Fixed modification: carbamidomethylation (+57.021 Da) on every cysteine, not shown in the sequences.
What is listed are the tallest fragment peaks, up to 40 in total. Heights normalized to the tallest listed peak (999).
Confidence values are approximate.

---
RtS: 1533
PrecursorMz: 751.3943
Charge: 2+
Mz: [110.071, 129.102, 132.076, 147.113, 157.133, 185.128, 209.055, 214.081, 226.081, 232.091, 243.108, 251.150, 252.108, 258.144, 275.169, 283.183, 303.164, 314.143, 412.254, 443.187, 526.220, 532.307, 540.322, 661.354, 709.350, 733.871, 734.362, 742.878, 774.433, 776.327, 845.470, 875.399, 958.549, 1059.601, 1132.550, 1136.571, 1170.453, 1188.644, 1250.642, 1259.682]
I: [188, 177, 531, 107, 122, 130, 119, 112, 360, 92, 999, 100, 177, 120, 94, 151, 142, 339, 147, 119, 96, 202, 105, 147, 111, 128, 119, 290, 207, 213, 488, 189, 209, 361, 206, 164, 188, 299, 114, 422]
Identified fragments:
| m/z | ion |
|---|---|
| 147.113 | y1 |
| 275.169 | y2 |
| 532.307 | y4 |
| 661.354 | y5 |
| 774.433 | y6 |
| 845.470 | y7 |
| 958.549 | y8 |
| 1059.601 | y9 |
| 1188.644 | y10 |
| 1259.682 | y11 |
| 243.108 | b2 |
| 314.143 | b3 |
| 443.187 | b4 |
| 129.102 | y1-H2O |
| 258.144 | y2-NH3 |
| 226.081 | b2-NH3 |
| 526.220 | b5-H2O |
| 742.878 | p-NH3 2+ |
| 157.133 | internal IA-CO |
| 185.128 | internal IA |
Peptide: NQAETIALEKEQK
Confidence: almost certain, 99%
Next best: none
Mods: none; Precursor mass error: -2.9 ppm; Bonds covered: 10 of 12; Source protein: Homeobox protein cut-like 1 (CUX1, P39880); Protein's organism: Homo sapiens; Residues whose order the peaks leave open: N1-Q2, K10-E11

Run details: The sample comes from Homo sapiens. The sample: extract: whole proteome; method: triplex SILAC (light/medium/heavy), basic reversed-phase fractionation, Q Exactive; silac mix: light lenalidomide 1 uM, medium lenalidomide 10 uM, heavy DMSO; fraction: 07. Proteins were subjected to digestion with trypsin. The fragmentation method was HCD.